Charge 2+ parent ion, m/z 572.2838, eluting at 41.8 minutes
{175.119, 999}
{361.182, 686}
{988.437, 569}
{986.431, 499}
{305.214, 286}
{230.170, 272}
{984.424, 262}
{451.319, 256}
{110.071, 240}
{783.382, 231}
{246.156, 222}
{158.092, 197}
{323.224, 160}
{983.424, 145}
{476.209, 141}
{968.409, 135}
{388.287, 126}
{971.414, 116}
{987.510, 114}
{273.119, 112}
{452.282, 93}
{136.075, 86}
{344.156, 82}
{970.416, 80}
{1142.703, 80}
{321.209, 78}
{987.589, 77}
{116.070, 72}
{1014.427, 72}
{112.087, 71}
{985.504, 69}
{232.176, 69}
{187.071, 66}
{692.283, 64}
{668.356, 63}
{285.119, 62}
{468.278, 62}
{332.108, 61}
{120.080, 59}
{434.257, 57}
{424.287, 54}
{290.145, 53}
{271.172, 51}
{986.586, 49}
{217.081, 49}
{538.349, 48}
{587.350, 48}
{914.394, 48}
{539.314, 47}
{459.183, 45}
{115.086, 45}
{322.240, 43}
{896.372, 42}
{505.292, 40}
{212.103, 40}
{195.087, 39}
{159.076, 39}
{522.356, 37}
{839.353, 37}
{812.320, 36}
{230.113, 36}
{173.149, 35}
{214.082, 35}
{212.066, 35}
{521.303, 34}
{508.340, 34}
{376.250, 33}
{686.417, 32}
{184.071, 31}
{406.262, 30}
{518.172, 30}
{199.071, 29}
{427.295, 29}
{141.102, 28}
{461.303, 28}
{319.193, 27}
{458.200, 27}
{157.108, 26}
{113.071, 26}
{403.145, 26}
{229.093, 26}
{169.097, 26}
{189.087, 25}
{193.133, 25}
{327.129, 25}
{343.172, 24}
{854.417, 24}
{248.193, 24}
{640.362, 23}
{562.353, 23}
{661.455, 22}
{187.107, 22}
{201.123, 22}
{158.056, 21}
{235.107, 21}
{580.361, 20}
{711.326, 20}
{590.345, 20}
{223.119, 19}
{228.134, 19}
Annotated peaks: 175.119 (y1 +R), 290.145 (y2 +D), 361.182 (y3 +A), 476.209 (y4 +D), 692.283 (y6 +SE), 452.282 (b1 +[TMTpro]-F), 539.314 (b2 +S), 668.356 (b3 +E), 783.382 (b4 +D), 854.417 (b5 +A), 157.108 (y1-H2O), 158.092 (y1-NH3), 273.119 (y2-NH3), 343.172 (y3-H2O), 344.156 (y3-NH3), 458.200 (y4-H2O), 459.183 (y4-NH3), 521.303 (b2-H2O), 424.287 (a1), 640.362 (a3), 332.108 (int(SED)), 403.145 (int(SEDA)), 112.087 (immonium R-NH3), 120.080 (immonium F), 305.214 (tag ion)
Candidate sequences: {"[TMTpro]-FSEDADR": "99%"}
Chemical formula: C42[13C]7H75N11[15N]2O18
Monoisotopic mass: 1142.5529 Da
Explained intensity: 39%
Backbone bonds with an ion: 6 of 6
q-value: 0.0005
Observed mass: 1142.553 Da
Stretches of unproven order: none

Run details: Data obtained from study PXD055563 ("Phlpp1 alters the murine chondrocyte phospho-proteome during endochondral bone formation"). Source organism: Mus musculus. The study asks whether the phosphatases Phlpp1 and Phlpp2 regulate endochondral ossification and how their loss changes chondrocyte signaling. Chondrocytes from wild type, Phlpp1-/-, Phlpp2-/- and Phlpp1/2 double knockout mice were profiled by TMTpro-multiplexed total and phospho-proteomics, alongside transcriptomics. Conditions of this sample: material: chondrocytes; extract: total protein (unenriched); fraction: 03. Protein cleavage by trypsin. For these measurements the instrument was Orbitrap Fusion Lumos.